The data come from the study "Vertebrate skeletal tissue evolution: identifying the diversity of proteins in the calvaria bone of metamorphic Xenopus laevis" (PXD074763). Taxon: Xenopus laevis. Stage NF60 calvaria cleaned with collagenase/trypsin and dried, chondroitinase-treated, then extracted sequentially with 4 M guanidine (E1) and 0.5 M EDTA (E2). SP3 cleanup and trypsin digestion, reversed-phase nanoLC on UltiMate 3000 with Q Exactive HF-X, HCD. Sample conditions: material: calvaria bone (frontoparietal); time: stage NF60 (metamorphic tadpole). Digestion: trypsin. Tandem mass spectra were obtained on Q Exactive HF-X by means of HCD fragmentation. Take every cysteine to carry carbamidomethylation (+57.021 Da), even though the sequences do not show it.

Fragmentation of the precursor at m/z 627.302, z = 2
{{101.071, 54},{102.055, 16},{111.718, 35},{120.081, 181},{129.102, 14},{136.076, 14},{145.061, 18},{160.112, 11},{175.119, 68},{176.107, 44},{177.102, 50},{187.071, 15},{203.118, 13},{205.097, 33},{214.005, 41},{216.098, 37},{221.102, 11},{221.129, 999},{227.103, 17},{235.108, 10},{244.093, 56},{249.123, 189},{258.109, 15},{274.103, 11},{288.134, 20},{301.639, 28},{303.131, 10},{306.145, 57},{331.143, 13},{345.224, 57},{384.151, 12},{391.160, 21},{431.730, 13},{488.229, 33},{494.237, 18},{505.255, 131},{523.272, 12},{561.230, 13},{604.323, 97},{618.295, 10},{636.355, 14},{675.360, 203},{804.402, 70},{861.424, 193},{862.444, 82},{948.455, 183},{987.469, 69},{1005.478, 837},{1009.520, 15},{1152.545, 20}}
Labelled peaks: 221.129 [a2], 1005.478 [y10], 675.360 [y6], 861.424 [y8], 249.123 [b2], 948.455 [y9], 120.081 [immonium F], 505.255 [y4], 604.323 [y5], 804.402 [y7], 987.469 [y10-H2O], 175.119 [y1], 345.224 [y3], 306.145 [b3], 177.102 [int(FG-CO)], 488.229 [y4-NH3], 205.097 [int(FG)], 288.134 [b3-H2O], 1152.545 [y11], 145.061 [int(GS)], 494.237 [y10-H2O++], 102.055 [immonium E], 258.109 [int(GEA)], 187.071 [int(GE)], 331.143 [int(AVC)], 561.230 [b6-H2O], 274.103 [int(SGE)], 618.295 [precursor-H2O++]
Rank 1: TFGSGEAVCGLR
Assignment confidence: 0.99
Next best: none in contention
PTMs: only the fixed ones
Molecular formula: C52H84N16O18S
Calculated monoisotopic mass: 1252.5870 Da
Matched intensity: 87%